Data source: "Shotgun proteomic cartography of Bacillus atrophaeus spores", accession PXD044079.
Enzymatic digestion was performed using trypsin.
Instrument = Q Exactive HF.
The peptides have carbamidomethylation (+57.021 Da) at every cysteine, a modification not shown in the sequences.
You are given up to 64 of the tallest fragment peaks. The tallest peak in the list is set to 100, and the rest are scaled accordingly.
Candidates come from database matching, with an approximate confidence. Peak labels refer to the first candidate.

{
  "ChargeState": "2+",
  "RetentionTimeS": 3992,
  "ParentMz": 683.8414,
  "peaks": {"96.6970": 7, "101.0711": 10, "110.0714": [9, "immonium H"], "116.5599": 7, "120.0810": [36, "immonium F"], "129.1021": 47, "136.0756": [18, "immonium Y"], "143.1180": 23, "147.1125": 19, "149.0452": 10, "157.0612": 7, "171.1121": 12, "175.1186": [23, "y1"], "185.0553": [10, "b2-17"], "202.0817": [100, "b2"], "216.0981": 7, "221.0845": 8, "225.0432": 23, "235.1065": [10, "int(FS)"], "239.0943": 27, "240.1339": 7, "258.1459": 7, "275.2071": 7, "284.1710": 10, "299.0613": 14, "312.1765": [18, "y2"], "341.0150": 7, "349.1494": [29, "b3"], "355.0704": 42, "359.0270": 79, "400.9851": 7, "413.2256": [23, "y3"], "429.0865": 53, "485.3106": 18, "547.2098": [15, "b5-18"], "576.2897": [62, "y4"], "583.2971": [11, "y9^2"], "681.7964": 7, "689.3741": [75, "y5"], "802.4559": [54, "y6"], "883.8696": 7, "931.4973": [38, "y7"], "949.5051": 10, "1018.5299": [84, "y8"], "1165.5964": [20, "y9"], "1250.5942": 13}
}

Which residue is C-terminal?
Residue: arginine (R).

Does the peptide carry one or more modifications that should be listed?
No, there is none to report.

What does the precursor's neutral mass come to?
1365.668 Da. Working: subtract the proton mass 1.00728 from the m/z, then multiply by 2.

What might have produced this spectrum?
{"SNFSEIIYTHR": "99%"}